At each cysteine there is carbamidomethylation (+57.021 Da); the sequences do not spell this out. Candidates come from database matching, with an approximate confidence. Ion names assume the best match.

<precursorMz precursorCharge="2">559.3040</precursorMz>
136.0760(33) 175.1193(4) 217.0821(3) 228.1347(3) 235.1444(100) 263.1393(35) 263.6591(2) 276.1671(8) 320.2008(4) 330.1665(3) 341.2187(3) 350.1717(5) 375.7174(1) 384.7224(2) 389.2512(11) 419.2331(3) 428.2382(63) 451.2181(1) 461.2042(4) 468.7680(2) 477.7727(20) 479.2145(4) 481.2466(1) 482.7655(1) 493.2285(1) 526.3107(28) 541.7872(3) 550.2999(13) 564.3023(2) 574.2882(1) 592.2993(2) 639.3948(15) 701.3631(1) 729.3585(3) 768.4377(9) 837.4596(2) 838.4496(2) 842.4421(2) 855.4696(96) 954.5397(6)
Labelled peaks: 175.12 -> y1, 276.17 -> y2, 389.25 -> y3, 526.31 -> y4, 263.66 -> y4 2+, 639.39 -> y5, 320.20 -> y5 2+, 768.44 -> y6, 384.72 -> y6 2+, 855.47 -> y7, 428.24 -> y7 2+, 954.54 -> y8, 477.77 -> y8 2+, 263.14 -> b2, 350.17 -> b3, 479.21 -> b4, 592.30 -> b5, 729.36 -> b6, 842.44 -> b7, 375.72 -> y6-H2O 2+, 837.46 -> y7-H2O, 838.45 -> y7-NH3, 419.23 -> y7-H2O 2+, 468.77 -> y8-H2O 2+, 461.20 -> b4-H2O, 574.29 -> b5-H2O, 235.14 -> a2, 451.22 -> a4, 564.30 -> a5, 701.36 -> a6, 550.30 -> precursor-H2O 2+, 217.08 -> internal SE, 330.17 -> internal SEL, 136.08 -> imm Y
Call: YVSELHLTR (99%)
PTMs: none
Share of listed intensity explained: 98%
Neutral mass: 1116.593 Da

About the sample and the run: Which fragmentation method? HCD. Origin: chemical peptide synthesis.